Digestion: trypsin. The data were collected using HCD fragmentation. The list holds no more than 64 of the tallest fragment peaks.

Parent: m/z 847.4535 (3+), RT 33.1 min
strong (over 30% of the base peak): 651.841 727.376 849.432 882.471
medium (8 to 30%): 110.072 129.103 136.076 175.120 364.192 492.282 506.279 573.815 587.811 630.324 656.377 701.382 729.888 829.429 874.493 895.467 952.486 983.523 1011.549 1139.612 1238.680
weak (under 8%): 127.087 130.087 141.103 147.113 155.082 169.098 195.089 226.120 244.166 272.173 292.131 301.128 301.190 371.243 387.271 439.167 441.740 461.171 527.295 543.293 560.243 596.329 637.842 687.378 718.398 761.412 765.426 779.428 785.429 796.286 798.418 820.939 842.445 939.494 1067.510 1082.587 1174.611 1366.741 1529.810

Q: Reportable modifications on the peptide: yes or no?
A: Nope.

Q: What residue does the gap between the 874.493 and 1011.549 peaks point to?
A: The two peaks differ by 137.056; this matches histidine (H), residue mass 137.059.

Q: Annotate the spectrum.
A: 175.12: y1 +R, 272.17: y2 +P, 371.24: y3 +V, 656.38: y6 +GVE, 785.43: y7 +E, 882.47: y8 +P, 441.74: y8²⁺, 983.52: y9 +T, 1082.59: y10 +V, 1139.61: y11 +G, 1238.68: y12 +V, 1366.74: y13 +Q, 1529.81: y14 +Y, 527.30: b4, 761.41: b6 +PH, 874.49: b7 +L, 1011.55: b8 +H, 506.28: b8²⁺, 1174.61: b9 +Y, 587.81: b9²⁺, 651.84: b10²⁺ +Q, 701.38: b11²⁺ +V, 729.89: b12²⁺ +G, 779.43: b13²⁺ +V, 820.94: b14-H2O²⁺, 292.13: YQ internal, 301.13: HY internal, 110.07: H immonium, 136.08: Y immonium

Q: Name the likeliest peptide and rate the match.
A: LQERPHLHYQVGVTPEGVEVPR
Estimated probability: 0.99

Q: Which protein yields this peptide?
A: Non-haem dioxygenase N-terminal domain-containing protein (LOC123128195, A0A3B6NRD3), residues 79 to 100; it is shared, with other genes numbering 2.

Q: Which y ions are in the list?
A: y1, y2, y3, y6, y7, y8, y9, y10, y11, y12, y13 and y14.

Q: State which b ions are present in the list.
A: b4, b6, b7, b8, b9, b10, b11, b12 and b13.